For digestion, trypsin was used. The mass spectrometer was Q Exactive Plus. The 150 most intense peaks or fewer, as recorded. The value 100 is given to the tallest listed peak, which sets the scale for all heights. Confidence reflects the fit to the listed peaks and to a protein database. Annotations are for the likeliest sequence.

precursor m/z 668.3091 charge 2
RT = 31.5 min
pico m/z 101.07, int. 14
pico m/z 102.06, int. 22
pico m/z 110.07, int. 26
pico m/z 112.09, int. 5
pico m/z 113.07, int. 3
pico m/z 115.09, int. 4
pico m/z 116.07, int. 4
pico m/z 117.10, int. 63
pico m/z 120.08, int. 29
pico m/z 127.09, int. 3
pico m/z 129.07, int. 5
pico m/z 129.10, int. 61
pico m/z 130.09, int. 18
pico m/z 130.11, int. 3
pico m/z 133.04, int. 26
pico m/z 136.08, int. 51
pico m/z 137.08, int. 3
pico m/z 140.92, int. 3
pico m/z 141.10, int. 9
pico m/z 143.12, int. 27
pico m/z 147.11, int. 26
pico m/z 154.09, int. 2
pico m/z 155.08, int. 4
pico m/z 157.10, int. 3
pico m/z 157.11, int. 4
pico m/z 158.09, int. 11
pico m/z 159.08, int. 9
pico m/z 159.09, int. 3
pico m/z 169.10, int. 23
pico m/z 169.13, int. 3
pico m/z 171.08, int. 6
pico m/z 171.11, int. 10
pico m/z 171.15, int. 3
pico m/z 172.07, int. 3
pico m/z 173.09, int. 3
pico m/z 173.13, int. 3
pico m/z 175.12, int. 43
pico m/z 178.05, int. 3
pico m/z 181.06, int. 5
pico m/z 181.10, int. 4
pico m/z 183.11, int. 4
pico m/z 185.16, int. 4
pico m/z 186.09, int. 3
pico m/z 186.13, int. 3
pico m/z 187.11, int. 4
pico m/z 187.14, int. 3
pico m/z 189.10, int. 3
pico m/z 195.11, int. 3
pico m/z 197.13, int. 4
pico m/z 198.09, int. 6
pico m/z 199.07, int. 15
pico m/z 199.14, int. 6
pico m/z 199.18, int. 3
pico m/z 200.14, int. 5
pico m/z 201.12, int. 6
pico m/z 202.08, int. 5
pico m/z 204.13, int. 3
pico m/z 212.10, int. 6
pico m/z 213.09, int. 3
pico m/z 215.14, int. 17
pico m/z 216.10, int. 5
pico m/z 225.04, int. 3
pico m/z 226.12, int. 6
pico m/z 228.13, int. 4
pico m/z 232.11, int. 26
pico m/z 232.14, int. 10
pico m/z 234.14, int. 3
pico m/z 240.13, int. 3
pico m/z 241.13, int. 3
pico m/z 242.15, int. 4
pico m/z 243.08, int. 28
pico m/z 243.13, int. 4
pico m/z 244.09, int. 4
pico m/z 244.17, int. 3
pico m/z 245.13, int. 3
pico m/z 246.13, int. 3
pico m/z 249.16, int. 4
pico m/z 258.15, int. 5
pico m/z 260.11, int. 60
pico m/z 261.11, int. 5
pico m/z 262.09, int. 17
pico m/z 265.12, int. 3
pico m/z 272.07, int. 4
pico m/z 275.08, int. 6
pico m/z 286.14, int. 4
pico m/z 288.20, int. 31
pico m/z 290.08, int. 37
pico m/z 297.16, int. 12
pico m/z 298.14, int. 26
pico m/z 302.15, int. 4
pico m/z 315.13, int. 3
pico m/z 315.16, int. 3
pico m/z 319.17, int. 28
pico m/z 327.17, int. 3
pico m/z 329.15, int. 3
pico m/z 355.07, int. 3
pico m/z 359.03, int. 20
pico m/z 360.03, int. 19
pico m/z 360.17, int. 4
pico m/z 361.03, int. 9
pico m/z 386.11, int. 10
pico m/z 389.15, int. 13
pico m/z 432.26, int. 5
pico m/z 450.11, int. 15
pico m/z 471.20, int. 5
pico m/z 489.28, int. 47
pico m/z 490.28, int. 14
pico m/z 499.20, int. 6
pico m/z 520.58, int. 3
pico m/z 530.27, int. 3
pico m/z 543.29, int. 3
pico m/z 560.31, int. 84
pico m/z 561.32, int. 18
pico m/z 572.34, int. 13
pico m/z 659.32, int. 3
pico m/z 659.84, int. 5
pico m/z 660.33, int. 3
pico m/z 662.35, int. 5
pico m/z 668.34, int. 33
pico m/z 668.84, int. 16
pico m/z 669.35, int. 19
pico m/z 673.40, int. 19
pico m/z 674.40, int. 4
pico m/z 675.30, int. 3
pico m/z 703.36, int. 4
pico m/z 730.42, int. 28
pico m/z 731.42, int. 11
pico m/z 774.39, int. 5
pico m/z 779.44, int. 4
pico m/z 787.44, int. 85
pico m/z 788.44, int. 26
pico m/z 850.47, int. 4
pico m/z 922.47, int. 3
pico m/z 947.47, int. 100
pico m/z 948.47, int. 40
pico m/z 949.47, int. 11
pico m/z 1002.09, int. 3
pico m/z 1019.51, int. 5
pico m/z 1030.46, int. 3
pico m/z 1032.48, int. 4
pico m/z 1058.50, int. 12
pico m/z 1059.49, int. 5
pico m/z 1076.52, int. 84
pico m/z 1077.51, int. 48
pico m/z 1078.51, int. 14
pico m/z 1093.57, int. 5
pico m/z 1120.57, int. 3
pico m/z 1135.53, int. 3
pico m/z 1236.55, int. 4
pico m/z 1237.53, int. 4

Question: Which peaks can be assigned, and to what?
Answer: int(AG-CO) (101.07), immonium E (102.06), immonium R-NH3 (112.09), int(AG) (129.07), immonium C(cam) (133.04), int(GI-CO) (143.12), y_1-H2O (157.11), y_1-NH3 (158.09), int(GI) (171.11), int(LS-CO) (173.13), y_1 (175.12), int(LS-H2O) (183.11), int(LS) (201.12), int(GGI) (228.13), a_2 (232.11), y_2 (232.14), int(GLS-H2O) (240.13), int(GIA) (242.15), int(GLS) (258.15), b_2 (260.11), b_2 13C (261.11), int(C(cam)E-CO) (262.09), int(C(cam)E-H2O) (272.07), int(C(cam)GG) (275.08), int(C(cam)E) (290.08), y_3-NH3 (302.15), int(GLSG) (315.16), y_3 (319.17), b_3 (389.15), y_4 (432.26), int(C(cam)EC(cam)) (450.11), y_5 (489.28), y_5 13C (490.28), y_6-NH3 (543.29), y_6 (560.31), y_6 13C (561.32), y_7 (673.40), y_7 13C (674.40), y_8 (730.42), y_8 13C (731.42), y_9 (787.44), y_9 13C (788.44), y_10 (947.47), y_10 13C (948.47), y_10 13C2 (949.47), y_11-H2O (1058.50), y_11-NH3 (1059.49), y_11 (1076.52), y_11 13C (1077.51), y_11 13C2 (1078.51), y_12 (1236.55)

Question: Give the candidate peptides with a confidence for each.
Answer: VC(cam)EC(cam)GGIAGLSGR
How sure: 0.99

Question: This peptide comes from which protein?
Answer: EGF-like domain-containing protein (PHATRDRAFT_42990, B7FQ92), residues 529 to 541.

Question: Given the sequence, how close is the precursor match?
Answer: Since the calculated m/z is 668.3108, the error works out to -2.6 ppm.

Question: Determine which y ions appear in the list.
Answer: y1, y2, y3, y4, y5, y6, y7, y8, y9, y10, y11 and y12.

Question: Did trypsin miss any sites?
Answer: It has none.